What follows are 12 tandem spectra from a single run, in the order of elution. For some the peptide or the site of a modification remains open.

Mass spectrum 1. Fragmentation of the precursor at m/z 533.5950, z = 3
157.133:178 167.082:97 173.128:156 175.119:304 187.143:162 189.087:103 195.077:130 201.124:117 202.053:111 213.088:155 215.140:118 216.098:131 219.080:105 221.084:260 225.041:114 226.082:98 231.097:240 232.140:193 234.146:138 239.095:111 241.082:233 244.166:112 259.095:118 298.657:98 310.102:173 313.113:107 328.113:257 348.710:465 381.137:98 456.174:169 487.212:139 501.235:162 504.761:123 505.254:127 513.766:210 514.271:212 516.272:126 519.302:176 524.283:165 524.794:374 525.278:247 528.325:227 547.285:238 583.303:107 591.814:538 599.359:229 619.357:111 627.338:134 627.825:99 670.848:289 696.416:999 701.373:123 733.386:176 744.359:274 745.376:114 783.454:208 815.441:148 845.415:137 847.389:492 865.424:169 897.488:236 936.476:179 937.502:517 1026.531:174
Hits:
1. EESAGVENSPAGARPK (confidence 99%)
Molecular formula: C65H107N21O26
Calculated mass: 1597.7696 Da
Matched intensity: 43%
Matched peaks:
244.17,y2
528.33,y5
599.36,y6
696.42,y7
348.71,y7^2
783.45,y8
897.49,y9
1026.53,y10
513.77,y10^2
591.81,y12^2
627.34,y13^2
670.85,y14^2
259.10,b2
504.76,y10-H2O^2
505.25,y10-NH3^2
583.30,y12-NH3^2
241.08,b2-H2O
328.11,b3-H2O
456.17,b5-H2O
231.10,a2
216.10,internal SAG
514.27,y10^2 isotope

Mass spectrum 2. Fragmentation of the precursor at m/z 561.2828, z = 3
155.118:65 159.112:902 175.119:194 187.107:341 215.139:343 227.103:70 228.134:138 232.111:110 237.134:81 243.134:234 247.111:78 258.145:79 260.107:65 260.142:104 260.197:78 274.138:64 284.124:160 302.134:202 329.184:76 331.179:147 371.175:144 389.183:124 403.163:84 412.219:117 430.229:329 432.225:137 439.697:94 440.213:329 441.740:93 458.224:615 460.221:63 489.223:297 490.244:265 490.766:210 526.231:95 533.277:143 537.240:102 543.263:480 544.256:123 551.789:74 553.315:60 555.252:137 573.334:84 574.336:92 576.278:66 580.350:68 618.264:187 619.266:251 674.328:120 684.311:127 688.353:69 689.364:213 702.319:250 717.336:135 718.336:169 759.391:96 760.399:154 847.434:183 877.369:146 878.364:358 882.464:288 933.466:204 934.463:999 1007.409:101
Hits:
1. HVSSGSFPPSATEHIK selected as M+1 (confidence 80%)
Matched peaks:
260.20,y2
882.46,y8
441.74,y8^2
237.13,b2
555.25,b6
702.32,b7
537.24,b6-H2O
684.31,b7-H2O
674.33,a7

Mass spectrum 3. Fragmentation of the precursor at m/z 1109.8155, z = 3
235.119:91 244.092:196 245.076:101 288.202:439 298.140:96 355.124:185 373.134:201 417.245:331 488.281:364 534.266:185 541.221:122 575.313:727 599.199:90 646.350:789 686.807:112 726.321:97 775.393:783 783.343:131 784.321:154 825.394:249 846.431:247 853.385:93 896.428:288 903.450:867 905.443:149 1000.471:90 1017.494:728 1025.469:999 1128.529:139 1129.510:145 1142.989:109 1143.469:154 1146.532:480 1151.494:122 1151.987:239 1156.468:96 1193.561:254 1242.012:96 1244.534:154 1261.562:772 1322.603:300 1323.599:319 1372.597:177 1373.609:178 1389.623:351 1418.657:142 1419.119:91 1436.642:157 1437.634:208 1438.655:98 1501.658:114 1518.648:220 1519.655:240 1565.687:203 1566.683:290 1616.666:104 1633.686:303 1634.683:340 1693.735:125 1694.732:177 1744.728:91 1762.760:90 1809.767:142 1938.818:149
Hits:
1. TAMSTPHVAEPAENEQDEQDENGAEASAELR selected as M+1 (confidence 85%)
Molecular formula: C133H208N40O58S
Calculated mass: 3325.4277 Da
Matched intensity: 86%
Matched peaks:
288.20,y2
417.25,y3
488.28,y4
575.31,y5
646.35,y6
775.39,y7
846.43,y8
903.45,y9
1017.49,y10
1146.53,y11
1261.56,y12
1389.62,y13
1633.69,y15
1151.49,y21^2
726.32,b7
825.39,b8
896.43,b9
1025.47,b10
1193.56,b12
1322.60,b13
1436.64,b14
1565.69,b15
783.34,b15^2
1693.74,b16
1000.47,y10-NH3
1128.53,y11-H2O
1129.51,y11-NH3
1244.53,y12-NH3
1372.60,y13-NH3
686.81,y13-NH3^2
1616.67,y15-NH3
1744.73,y16-NH3
235.12,internal PH
244.09,internal EN
245.08,internal DE
298.14,internal AEP
355.12,internal ENE-H2O
373.13,internal ENE
534.27,internal PHVAE
541.22,internal PAENE
1151.99,y21^2 isotope
1323.60,b13 isotope
1373.61,y13-NH3 isotope
1437.63,b14 isotope
1566.68,b15 isotope
1634.68,y15 isotope
1694.73,b16 isotope

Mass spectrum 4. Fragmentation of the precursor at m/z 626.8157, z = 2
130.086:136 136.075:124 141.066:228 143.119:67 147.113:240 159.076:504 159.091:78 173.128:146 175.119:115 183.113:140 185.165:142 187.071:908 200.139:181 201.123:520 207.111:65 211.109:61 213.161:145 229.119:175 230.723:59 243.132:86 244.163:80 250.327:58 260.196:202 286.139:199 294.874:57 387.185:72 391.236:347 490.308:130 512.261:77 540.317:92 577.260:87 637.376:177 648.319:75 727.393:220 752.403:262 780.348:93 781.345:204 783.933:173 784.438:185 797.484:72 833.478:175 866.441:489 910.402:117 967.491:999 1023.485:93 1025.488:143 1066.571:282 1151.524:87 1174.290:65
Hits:
1. GEVTNDFVMLK (confidence 99%)
Molecular formula: C55H89N13O18S
Calculated mass: 1251.6169 Da
Matched intensity: 64%
Matched peaks:
147.11,y1
260.20,y2
391.24,y3
490.31,y4
637.38,y5
752.40,y6
866.44,y7
967.49,y8
1066.57,y9
187.07,b2
286.14,b3
387.19,b4
130.09,y1-NH3
159.08,a2
173.13,internal VT-CO
183.11,internal VT-H2O
201.12,internal VT
211.11,internal EV-H2O
229.12,internal EV

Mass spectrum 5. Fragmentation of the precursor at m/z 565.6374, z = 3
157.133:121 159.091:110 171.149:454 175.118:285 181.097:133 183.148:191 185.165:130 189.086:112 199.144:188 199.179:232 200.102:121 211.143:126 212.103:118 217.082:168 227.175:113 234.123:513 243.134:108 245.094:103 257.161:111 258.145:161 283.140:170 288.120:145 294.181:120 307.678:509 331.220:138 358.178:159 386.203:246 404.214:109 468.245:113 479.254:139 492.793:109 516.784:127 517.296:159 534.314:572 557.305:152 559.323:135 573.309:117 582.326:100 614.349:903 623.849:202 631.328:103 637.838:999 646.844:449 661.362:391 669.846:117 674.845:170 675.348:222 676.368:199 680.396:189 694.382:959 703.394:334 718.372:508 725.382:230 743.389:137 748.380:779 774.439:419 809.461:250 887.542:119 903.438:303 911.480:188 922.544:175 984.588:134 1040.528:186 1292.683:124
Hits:
1. AQEGLC[+57.0215]LIGDHVLLR selected as M+1 (confidence 45%)
2. SPRSPSGHPHARRPR (confidence 10%)
Matched peaks for the leading candidate:
175.12,y1
809.46,y7
922.54,y8
200.10,b2

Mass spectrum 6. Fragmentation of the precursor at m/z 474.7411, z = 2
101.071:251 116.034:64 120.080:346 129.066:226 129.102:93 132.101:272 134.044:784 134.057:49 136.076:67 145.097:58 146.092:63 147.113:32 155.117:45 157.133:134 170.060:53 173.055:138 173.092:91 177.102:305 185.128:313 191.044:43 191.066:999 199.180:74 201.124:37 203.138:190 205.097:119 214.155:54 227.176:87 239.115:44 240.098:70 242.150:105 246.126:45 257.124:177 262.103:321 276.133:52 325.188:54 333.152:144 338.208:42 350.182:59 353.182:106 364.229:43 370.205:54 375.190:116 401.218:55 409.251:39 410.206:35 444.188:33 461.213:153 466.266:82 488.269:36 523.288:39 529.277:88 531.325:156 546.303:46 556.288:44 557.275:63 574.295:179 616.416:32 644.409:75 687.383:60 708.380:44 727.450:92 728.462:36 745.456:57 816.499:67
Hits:
1. GFQQILAGD (confidence 99%)
Molecular formula: C42H65N11O14
Calculated mass: 947.4712 Da
Matched intensity: 69%
Matched peaks:
134.04,y1
191.07,y2
262.10,y3
375.19,y4
488.27,y5
205.10,b2
333.15,b3
461.21,b4
574.30,b5
687.38,b6
116.03,y1-H2O
173.06,y2-H2O
444.19,b4-NH3
556.29,b5-H2O
557.28,b5-NH3
177.10,a2
546.30,a5
129.07,internal AG
157.13,internal LA-CO
185.13,internal LA
199.18,internal IL-CO
214.16,internal QI-CO
227.18,internal IL
242.15,internal QI
257.12,internal QQ
276.13,internal FQ
370.21,internal QQI
101.07,imm Q
120.08,imm F

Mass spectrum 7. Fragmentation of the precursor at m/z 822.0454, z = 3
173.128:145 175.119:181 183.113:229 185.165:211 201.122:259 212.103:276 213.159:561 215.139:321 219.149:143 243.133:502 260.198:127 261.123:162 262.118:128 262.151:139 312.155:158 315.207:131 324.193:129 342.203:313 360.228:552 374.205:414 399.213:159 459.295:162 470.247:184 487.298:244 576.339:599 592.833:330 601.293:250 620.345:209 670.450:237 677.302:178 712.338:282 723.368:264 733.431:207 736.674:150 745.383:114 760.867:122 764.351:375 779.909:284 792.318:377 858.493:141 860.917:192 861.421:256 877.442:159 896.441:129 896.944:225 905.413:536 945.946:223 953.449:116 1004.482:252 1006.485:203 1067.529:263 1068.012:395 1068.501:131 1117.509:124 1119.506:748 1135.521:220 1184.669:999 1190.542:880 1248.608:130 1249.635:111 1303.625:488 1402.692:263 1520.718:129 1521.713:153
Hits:
1. LSEPN[+0.9840]MASISGQLEELYMAHSR (confidence 80%)
Matched peaks:
175.12,y1
262.15,y2
399.21,y3
470.25,y4
601.29,y5
764.35,y6
877.44,y7
1006.49,y8
1135.52,y9
1248.61,y10
1520.72,y13
760.87,y13^2
860.92,y15^2
896.44,y16^2
1068.01,y19^2
712.34,y19^3
201.12,b2
1117.51,y9-H2O
953.45,y17-NH3^2
183.11,b2-H2O
312.16,b3-H2O
173.13,a2
861.42,y15^2 isotope
896.94,y16^2 isotope
1521.71,y13 isotope

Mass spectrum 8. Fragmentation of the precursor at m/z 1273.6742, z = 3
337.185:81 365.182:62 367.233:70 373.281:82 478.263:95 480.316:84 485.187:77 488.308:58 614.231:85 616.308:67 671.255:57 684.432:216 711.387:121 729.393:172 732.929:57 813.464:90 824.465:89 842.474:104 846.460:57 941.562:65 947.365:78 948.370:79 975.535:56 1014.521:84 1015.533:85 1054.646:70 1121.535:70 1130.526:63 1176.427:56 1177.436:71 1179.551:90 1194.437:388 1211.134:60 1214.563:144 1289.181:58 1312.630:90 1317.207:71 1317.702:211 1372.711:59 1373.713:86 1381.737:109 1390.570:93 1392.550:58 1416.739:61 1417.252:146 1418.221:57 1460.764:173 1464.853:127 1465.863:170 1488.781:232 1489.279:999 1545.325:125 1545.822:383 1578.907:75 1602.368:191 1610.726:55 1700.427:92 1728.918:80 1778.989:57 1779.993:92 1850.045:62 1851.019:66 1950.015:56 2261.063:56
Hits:
1. SFQGPVLIGSAQGGVN[+0.9840]IEDVAAENPEAILKEPVDIIK (confidence 60%)
2. SFQGPVLIGSAQGGVNIEDVAAEN[+0.9840]PEAILKEPVDIIK (confidence 15%)
Matched peaks for the leading candidate:
373.28,y3
488.31,y4
684.43,y6
813.46,y7
941.56,y8
1054.65,y9
1464.85,y13
732.93,y13^2
1578.91,y14
1778.99,y16
1850.05,y17
1211.13,y22^2
1289.18,y24^2
1317.70,y25^2
1381.74,y26^2
1417.25,y27^2
1460.76,y28^2
1489.28,y29^2
1545.82,y30^2
1602.37,y31^2
1700.43,y33^2
1728.92,y34^2
616.31,b6
729.39,b7
842.47,b8
1372.71,y26-H2O^2
711.39,b7-H2O
824.47,b8-H2O
367.23,internal GPVL
480.32,internal PVLIG
1465.86,y13 isotope
1779.99,y16 isotope

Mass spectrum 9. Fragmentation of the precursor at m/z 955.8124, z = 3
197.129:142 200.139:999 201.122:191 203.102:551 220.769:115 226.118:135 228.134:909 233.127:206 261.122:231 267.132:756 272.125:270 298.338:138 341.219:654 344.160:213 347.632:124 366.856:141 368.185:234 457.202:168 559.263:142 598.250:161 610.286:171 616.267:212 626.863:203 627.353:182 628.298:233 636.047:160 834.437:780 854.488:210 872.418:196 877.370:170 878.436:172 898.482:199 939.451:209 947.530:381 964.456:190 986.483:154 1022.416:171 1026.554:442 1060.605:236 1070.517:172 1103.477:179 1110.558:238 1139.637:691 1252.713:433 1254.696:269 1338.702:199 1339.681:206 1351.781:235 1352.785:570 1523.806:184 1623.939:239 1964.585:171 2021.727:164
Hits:
1. NIILEEGKEILVGDVGQTVDDPYTTF (confidence 90%)
Molecular formula: C128H201N29O45
Calculated mass: 2864.4331 Da
Matched intensity: 52%
Matched peaks:
267.13,y2
368.19,y3
628.30,y5
228.13,b2
341.22,b3
1026.55,b9
1139.64,b10
1252.71,b11
626.86,b11^2
1351.78,b12
1523.81,b14
610.29,y5-H2O
1110.56,b21-H2O^2
200.14,a2
201.12,internal TV
203.10,internal TT
233.13,internal PY-CO
261.12,internal PY
272.13,internal VGD

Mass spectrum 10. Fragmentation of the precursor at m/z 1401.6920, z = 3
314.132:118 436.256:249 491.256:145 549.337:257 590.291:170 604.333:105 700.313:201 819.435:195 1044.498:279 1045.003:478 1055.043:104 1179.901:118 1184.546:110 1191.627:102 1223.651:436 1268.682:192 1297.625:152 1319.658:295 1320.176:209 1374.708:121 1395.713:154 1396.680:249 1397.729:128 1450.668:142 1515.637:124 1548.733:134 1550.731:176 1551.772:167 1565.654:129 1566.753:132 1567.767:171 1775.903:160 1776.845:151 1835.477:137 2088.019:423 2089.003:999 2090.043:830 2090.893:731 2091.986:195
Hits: no confident match

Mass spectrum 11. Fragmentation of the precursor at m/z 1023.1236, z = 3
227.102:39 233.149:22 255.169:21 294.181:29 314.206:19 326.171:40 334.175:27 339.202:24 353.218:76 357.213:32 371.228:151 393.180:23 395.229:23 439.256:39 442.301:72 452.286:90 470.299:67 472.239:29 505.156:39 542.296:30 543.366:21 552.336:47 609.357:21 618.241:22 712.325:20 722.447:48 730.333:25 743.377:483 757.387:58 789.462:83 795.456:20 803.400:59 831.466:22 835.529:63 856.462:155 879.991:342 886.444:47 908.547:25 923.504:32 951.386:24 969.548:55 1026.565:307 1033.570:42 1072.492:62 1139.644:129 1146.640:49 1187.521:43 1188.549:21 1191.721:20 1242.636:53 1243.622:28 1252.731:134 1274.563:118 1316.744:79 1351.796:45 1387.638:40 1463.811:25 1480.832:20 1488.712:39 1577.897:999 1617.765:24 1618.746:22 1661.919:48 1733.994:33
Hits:
1. EYDDLSDLTAAQQETLSDWESQFTFK (confidence 90%)
Molecular formula: C135H195N31O51
Calculated mass: 3066.3618 Da
Matched intensity: 12%
Matched peaks:
294.18,y2
395.23,y3
542.30,y4
757.39,y6
886.44,y7
1072.49,y8
1187.52,y9
1274.56,y10
1387.64,y11
1488.71,y12
1617.77,y13
951.39,b8
505.16,b4-H2O
618.24,b5-H2O

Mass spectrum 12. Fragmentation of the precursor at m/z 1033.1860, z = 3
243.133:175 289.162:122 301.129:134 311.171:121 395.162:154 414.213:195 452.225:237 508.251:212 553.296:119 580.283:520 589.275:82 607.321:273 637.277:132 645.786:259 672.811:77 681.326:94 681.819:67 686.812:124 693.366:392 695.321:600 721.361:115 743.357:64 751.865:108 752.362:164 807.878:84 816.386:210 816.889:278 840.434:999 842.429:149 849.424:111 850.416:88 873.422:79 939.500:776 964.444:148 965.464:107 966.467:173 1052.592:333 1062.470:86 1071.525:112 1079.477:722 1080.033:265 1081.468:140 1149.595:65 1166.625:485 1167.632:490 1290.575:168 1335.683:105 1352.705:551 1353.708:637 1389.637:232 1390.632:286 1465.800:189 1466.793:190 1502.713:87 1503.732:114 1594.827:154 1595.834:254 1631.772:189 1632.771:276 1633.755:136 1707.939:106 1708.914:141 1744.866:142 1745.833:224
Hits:
1. DAAHLVNQDDPNVLEIWNLVFIQYNR selected as M+1 (confidence 75%)
Matched peaks:
289.16,y2
452.23,y3
580.28,y4
693.37,y5
840.43,y6
939.50,y7
1052.59,y8
1166.63,y9
1352.71,y10
1465.80,y11
1594.83,y12
1707.94,y13
395.16,b4
508.25,b5
607.32,b6
721.36,b7
849.42,b8
964.44,b9
1079.48,b10
1290.58,b12
645.79,b12^2
1389.64,b13
695.32,b13^2
1502.71,b14
751.87,b14^2
1631.77,b15
816.39,b15^2
1744.87,b16
1149.60,y9-NH3
1335.68,y10-NH3
637.28,b12-NH3^2
686.81,b13-NH3^2
743.36,b14-NH3^2
807.88,b15-NH3^2
243.13,internal LE
301.13,internal WN
311.17,internal PNV
414.21,internal IWN
553.30,internal PNVLE
752.36,b14^2 isotope
816.89,b15^2 isotope
1167.63,y9 isotope
1353.71,y10 isotope
1390.63,b13 isotope
1466.79,y11 isotope
1595.83,y12 isotope
1632.77,b15 isotope

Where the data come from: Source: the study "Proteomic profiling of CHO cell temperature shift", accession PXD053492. Organism(s): Cricetulus griseus. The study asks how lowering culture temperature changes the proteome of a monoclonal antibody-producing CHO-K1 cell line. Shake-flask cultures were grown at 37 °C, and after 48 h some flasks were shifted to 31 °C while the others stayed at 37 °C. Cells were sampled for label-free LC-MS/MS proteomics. Sample conditions: strain: CHO-K1 (monoclonal antibody producing); material: cells; medium: SFM-II; treatment: temperature shift to 31 °C. The digest was prepared with trypsin. Tandem mass spectra were obtained on Orbitrap Eclipse by means of HCD fragmentation.